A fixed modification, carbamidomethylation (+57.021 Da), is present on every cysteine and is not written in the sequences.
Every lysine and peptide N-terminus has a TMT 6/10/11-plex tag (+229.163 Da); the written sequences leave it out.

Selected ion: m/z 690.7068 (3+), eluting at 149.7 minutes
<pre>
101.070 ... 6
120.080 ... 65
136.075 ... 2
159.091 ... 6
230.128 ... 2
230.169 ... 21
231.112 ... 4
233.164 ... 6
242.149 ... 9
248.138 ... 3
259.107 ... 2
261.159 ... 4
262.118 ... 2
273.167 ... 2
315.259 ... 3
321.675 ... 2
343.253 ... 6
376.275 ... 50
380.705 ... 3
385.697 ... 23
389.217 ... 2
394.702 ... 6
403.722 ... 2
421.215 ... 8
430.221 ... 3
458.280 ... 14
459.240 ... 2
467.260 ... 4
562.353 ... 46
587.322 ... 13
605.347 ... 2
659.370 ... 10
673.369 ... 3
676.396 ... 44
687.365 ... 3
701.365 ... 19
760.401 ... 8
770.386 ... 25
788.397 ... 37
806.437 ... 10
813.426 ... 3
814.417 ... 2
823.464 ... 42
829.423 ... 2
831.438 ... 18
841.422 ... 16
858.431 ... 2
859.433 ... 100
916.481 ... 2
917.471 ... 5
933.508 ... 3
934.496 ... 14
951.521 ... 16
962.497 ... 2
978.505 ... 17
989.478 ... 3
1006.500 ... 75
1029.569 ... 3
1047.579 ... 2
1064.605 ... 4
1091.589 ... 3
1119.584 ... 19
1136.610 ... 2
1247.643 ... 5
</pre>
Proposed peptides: {"LDENSAFLQFNWK": "99%"}
Molecular formula: C91[13C]8H146N20[15N]2O26 | Calculated monoisotopic mass: 2069.0988 Da | Mass error: -0.1 ppm | Bonds covered: 12 of 12 | From protein: Spectrin alpha, non-erythrocytic 1 (SPTAN1, A0ABI8AFI9) | Position in protein: 1977-1989 | Neutral mass: 2069.099 Da
Identified fragments: 101.070 [immonium Q], 120.080 [immonium F], 159.091 [immonium W], 230.169 [whole tag], 233.164 [int FL-CO], 242.149 [int LQ], 261.159 [int FL], 262.118 [int FN], 273.167 [y2-NH3++], 315.259 [a1], 343.253 [b1], 376.275 [y1], 389.217 [int FLQ], 403.722 [y4-NH3++], 458.280 [b2], 562.353 [y2], 587.322 [b3], 659.370 [y3-NH3], 673.369 [a4], 676.396 [y3], 701.365 [b4], 760.401 [a5], 770.386 [b5-H2O], 788.397 [b5], 806.437 [y4-NH3], 823.464 [y4], 831.438 [a6], 841.422 [b6-H2O], 859.433 [b6], 934.496 [y5-NH3], 951.521 [y5], 978.505 [a7], 989.478 [b7-NH3], 1006.500 [b7], 1047.579 [y6-NH3], 1064.605 [y6], 1091.589 [a8], 1119.584 [b8], 1247.643 [b9]

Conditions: Sample origin: Felis catus. Sample details: material: kidney cortex. The enzyme used for digestion was trypsin. Instrument for these spectra: Orbitrap Fusion Lumos.